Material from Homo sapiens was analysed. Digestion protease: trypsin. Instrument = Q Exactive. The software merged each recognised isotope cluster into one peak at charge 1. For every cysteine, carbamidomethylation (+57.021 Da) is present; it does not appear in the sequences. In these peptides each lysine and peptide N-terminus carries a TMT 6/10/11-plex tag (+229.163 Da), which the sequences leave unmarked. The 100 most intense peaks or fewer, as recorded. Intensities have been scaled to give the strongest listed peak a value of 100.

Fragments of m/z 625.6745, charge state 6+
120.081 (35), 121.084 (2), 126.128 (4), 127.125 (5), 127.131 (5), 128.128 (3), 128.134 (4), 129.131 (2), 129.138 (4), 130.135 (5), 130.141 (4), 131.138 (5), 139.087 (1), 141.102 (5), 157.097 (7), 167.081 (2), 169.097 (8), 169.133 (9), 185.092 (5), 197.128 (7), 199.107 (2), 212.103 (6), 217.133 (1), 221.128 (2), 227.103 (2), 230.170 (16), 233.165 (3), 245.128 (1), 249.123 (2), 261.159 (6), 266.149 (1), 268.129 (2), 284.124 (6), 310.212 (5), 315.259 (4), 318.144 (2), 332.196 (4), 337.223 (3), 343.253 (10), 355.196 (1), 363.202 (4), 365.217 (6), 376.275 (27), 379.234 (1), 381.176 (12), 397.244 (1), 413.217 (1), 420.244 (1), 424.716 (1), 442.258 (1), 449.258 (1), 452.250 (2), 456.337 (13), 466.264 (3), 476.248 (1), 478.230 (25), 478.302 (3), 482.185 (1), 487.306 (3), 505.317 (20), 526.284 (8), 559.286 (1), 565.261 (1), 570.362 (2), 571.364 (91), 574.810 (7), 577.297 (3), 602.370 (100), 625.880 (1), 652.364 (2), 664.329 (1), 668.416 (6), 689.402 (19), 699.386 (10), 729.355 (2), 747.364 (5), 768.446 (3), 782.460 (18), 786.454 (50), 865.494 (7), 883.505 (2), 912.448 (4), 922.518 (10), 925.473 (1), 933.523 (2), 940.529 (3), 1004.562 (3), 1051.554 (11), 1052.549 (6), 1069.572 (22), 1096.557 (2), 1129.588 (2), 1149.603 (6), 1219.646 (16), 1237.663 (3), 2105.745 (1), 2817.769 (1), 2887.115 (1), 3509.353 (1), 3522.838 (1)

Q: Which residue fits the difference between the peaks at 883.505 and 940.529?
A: Gap of 57.024 observed, consistent with residue mass 57.021 for glycine (G).

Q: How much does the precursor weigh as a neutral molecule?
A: Computed: 3748.003 Da. Method: (m/z − 1.00728) × 6.

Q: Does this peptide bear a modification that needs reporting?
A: Modifications to report: none.

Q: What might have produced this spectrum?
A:
* ILDPNTGEPAPVLSSPPPADVSTFLAFPSPEK | 0.99

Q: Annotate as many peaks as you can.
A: {"376.28": "y1", "505.32": "y2", "602.37": "y3", "689.40": "y4", "786.45": "y5", "933.52": "y6", "1004.56": "y7", "343.25": "b1", "456.34": "b2", "571.36": "b3", "668.42": "b4", "782.46": "b5", "883.51": "b6", "940.53": "b7", "1069.57": "b8", "1237.66": "b10", "487.31": "y2-H2O", "768.45": "y5-H2O", "865.49": "b6-H2O", "922.52": "b7-H2O", "1051.55": "b8-H2O", "1149.60": "b9-NH3", "1219.65": "b10-H2O", "315.26": "a1", "141.10": "int(PA-CO)", "157.10": "int(SP-CO)", "167.08": "int(SP-H2O)", "169.10": "int(PA)", "169.13": "int(PV-CO)", "185.09": "int(SP)", "197.13": "int(PV)", "199.11": "int(EP-CO)", "212.10": "int(PN)", "217.13": "int(FP-CO)", "221.13": "int(TF-CO)", "227.10": "int(EP)", "233.17": "int(FL-CO)", "245.13": "int(FP)", "249.12": "int(TF)", "261.16": "int(FL)", "266.15": "int(PAP)", "284.12": "int(GEP)", "310.21": "int(PVL)", "332.20": "int(FLA)", "363.20": "int(PPPA)", "365.22": "int(PAPV)", "381.18": "int(PPAD)", "397.24": "int(PVLS)", "478.23": "int(PPPAD)", "478.30": "int(PAPVL)", "577.30": "int(PPPADV)", "120.08": "Imm-F", "230.17": "whole tag", "126.13": "tag reporter", "127.13": "tag reporter", "127.13": "tag reporter", "128.13": "tag reporter", "128.13": "tag reporter", "129.13": "tag reporter", "129.14": "tag reporter", "130.14": "tag reporter", "130.14": "tag reporter", "131.14": "tag reporter", "121.08": "Imm-F 13C", "1052.55": "b8-H2O 13C"}

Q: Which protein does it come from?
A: Ran GTPase-activating protein 1 (RANGAP1, P46060), residues 414 to 445.